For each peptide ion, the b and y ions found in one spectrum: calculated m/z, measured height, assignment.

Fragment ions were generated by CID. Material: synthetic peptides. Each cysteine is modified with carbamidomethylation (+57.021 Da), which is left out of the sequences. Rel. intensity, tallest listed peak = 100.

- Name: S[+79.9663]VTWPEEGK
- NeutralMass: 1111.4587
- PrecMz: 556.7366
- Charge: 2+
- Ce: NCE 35
|m/z (Th)|norm. int.|annotation|
|-----|-----|-----|
|204.134|16|y2|
|231.613|3|y4^2|
|267.074|25|b2|
|280.140|7|y5^2|
|333.177|25|y3|
|368.122|66|b3|
|373.179|19|y6^2|
|423.703|11|y7^2|
|462.219|88|y4|
|473.237|9|y8^2|
|651.254|11|b5|
|745.352|100|y6|
|780.296|16|b6|
|846.399|75|y7|
|909.339|14|b7|
|945.468|4|y8|
|966.360|5|b8|

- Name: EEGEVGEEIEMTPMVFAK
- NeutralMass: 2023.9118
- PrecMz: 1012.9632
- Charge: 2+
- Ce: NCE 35
|m/z (Th)|norm. int.|annotation|
|-----|-----|-----|
|316.114|2|b3|
|365.218|20|y3|
|445.157|4|b4|
|464.287|4|y4|
|527.259|3|y9^2|
|544.225|9|b5|
|583.801|4|y10^2|
|595.327|2|y5|
|601.246|4|b6|
|692.380|100|y6|
|730.289|10|b7|
|790.889|9|y14^2|
|793.428|70|y7|
|855.410|4|y15^2|
|859.332|14|b8|
|883.921|6|y16^2|
|924.468|48|y8|
|948.442|1|y17^2|
|972.416|35|b9|
|1053.511|90|y9|
|1101.458|19|b10|
|1166.595|48|y10|
|1232.499|30|b11|
|1295.637|48|y11|
|1333.546|35|b12|
|1424.680|11|y12|
|1481.701|69|y13|
|1561.640|3|b14|
|1580.770|19|y14|
|1660.708|21|b15|
|1807.776|7|b16|
|1878.814|3|b17|

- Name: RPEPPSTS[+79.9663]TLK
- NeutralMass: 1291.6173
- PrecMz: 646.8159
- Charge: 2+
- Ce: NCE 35
|m/z (Th)|norm. int.|annotation|
|-----|-----|-----|
|254.161|30|b2|
|260.197|4|y2|
|289.158|9|b5^2|
|315.149|1|y5^2|
|358.665|3|y6^2|
|361.245|6|y3|
|383.204|44|b3|
|407.191|2|y7^2|
|455.718|3|y8^2|
|466.697|3|b8^2|
|480.257|2|b4|
|517.221|5|b9^2|
|520.239|5|y9^2|
|528.243|7|y4|
|568.765|9|y10^2|
|573.763|7|b10^2|
|577.309|16|b5|
|629.291|100|y5|
|664.341|2|b6|
|716.323|6|y6|
|765.389|4|b7|
|813.375|9|y7|
|910.428|46|y8|
|932.387|2|b8|
|1033.435|2|b9|
|1039.471|7|y9|
|1136.523|4|y10|
|1146.519|8|b10|

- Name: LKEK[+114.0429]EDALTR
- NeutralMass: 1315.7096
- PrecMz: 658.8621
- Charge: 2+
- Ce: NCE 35
|m/z (Th)|norm. int.|annotation|
|-----|-----|-----|
|242.186|10|b2|
|276.167|9|y2|
|352.682|4|y6^2|
|371.229|12|b3|
|371.708|4|b5^2|
|389.251|10|y3|
|460.288|60|y4|
|473.751|3|y7^2|
|538.273|4|y8^2|
|571.806|2|b9^2|
|575.315|26|y5|
|602.320|100|y9^2|
|613.367|10|b4|
|704.357|30|y6|
|742.409|10|b5|
|857.436|34|b6|
|928.473|6|b7|
|946.495|35|y7|
|1041.557|9|b8|
|1075.538|70|y8|
|1142.605|7|b9|

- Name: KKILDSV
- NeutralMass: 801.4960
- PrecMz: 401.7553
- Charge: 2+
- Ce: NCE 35
|m/z (Th)|norm. int.|annotation|
|-----|-----|-----|
|118.086|16|y1|
|205.118|94|y2|
|257.197|12|b2|
|299.700|6|b5^2|
|320.145|34|y3|
|337.708|3|y6^2|
|343.216|100|b6^2|
|370.281|59|b3|
|433.229|9|y4|
|483.365|34|b4|
|546.313|16|y5|
|598.392|81|b5|
|674.408|44|y6|
|685.424|53|b6|